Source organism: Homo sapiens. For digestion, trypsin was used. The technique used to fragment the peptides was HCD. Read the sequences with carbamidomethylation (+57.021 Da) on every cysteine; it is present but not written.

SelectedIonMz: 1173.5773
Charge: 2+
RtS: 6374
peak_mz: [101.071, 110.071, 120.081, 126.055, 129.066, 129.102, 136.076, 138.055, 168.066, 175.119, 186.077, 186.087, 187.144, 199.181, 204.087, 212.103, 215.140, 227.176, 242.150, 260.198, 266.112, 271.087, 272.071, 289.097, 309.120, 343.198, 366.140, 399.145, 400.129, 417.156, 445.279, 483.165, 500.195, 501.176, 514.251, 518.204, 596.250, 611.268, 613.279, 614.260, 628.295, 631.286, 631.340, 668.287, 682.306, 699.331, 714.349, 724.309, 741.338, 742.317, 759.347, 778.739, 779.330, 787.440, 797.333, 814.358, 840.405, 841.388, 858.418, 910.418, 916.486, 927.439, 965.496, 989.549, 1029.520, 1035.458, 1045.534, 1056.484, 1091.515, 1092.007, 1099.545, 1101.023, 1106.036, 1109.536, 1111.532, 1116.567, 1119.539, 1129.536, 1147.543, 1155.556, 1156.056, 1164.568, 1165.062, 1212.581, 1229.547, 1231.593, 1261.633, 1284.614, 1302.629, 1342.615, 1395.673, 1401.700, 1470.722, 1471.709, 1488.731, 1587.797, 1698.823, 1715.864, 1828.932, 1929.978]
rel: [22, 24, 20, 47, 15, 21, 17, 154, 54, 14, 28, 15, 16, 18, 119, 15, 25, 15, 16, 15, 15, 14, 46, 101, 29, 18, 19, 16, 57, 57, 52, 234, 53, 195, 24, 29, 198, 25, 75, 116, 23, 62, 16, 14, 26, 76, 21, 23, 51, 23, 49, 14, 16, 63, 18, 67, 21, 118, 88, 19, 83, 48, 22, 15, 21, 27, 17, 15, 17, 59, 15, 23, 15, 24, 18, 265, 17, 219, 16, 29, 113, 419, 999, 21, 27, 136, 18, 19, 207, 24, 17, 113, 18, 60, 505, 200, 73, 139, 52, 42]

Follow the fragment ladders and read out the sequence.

In neutral form, the 2+ precursor at m/z 1173.5773 has a mass of 2345.140 Da.

With water plus a proton (19.018) as the starting point, the y ladder from the C-terminus reads:
y2 260.198: +241.180 = perhaps K + L/I (order unknown)
y4 445.279: +185.081 = perhaps A + N, or G + Q (order unknown)
y ion 631.340: +186.061 = perhaps W, or A + D, or E + G (order unknown)
y ion 787.440: +156.100 = R
y ion 916.486: +129.046 = a mass that would fit E
y ion 1045.534: +129.048 = E
y ion 1116.567: +71.033 = A
y ion 1231.593: +115.026 = D
y ion 1302.629: +71.036 = A
y ion 1401.700: +99.071 = V
y ion 1488.731: +87.031 = S
y ion 1587.797: +99.066 = V
y ion 1715.864: +128.067 = Q
y ion 1828.932: +113.068 = L/I
y ion 1929.978: +101.046 = T
Subtract the last y ion from the whole peptide (MH+): 416.17 = a gap that this step does not resolve

b-ion series, N-terminus onward, starting at 1.007 (a proton):
b2 289.097: +288.090 = perhaps C(+57.02) + Q (order unknown)
b3 417.156: +128.059 = Q
b4 518.204: +101.048 = T
b5 631.286: +113.082 = L/I
b6 759.347: +128.061 = Q
b7 858.418: +99.071 = V

Partial sequence: [288.090 Da]QTLQVSVADAE[129.046 Da]R[186.061 Da][185.081 Da][241.180 Da]. Mass does not tell L from I, so L stands for either.

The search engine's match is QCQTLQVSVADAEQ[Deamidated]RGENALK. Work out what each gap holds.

QC[Carbamidomethyl] weighs 288.089, for the gap of 288.090.
Q[Deamidated] weighs 129.043, for the gap of 129.046.
GE weighs 186.064, for the gap of 186.061.
NA weighs 185.080, for the gap of 185.081.
LK weighs 241.179, for the gap of 241.180.
The peptide's calculated mass is 2345.128 Da.

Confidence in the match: confident, 99%
Peak identities: 101.071 is a1+, 129.102 is y1-H2O+, 186.087 is internal NA, 187.144 is internal TL-CO, 215.140 is internal TL, 242.150 is internal LQ, 260.198 is y2+, 271.087 is b2-H2O+, 272.071 is b2-NH3+, 289.097 is b2+, 343.198 is internal QTL, 399.145 is b3-H2O+, 400.129 is b3-NH3+, 417.156 is b3+, 445.279 is y4+, 500.195 is b4-H2O+, 501.176 is b4-NH3+, 518.204 is b4+, 613.279 is b5-H2O+, 614.260 is b5-NH3+, 631.286 is b5+, 631.340 is y6+, 741.338 is b6-H2O+, 742.317 is b6-NH3+, 759.347 is b6+, 787.440 is y7+, 840.405 is b7-H2O+, 841.388 is b7-NH3+, 858.418 is b7+, 916.486 is y8+, 927.439 is b8-H2O+, 965.496 is y18++, 1029.520 is y19++, 1035.458 is b19-NH3++, 1045.534 is y9+, 1091.515 is b20-H2O++, 1092.007 is b20-NH3++, 1099.545 is y10-NH3+, 1101.023 is y20-NH3++, 1109.536 is y20++, 1116.567 is y10+, 1164.568 is precursor-H2O++, 1165.062 is precursor-NH3++, 1212.581 is b11-H2O+, 1231.593 is y11+, 1302.629 is y12+, 1401.700 is y13+, 1470.722 is y14-H2O+, 1471.709 is y14-NH3+, 1488.731 is y14+, 1587.797 is y15+, 1698.823 is y16-NH3+, 1715.864 is y16+, 1828.932 is y17+, 1929.978 is y18+